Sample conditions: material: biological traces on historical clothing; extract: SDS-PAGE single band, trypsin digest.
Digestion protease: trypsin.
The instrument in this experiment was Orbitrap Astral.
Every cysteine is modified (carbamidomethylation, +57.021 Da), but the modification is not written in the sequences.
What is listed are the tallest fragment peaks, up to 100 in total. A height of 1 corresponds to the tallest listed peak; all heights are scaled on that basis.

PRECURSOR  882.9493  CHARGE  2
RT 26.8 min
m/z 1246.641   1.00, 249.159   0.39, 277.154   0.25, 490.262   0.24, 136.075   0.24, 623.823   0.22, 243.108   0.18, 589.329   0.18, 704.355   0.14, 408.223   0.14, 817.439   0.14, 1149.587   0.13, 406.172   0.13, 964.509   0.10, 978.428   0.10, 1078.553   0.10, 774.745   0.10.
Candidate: LYGGQPANFLDVGGGATK [99%]
Modifications: none | Mass error: -0.1 ppm | Explained intensity: 91% | Backbone bonds with an ion: 9 of 17 | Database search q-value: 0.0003 | Neutral mass: 1763.884 Da
Annotation:
490.262,y6
589.329,y7 +V
704.355,y8 +D
817.439,y9 +L
964.509,y10 +F
1078.553,y11 +N
1149.587,y12 +A
1246.641,y13 +P
623.823,y13^2
277.154,b2 +LY
249.159,a2
243.108,internal GGQ
406.172,internal YGGQ
136.075,Y immonium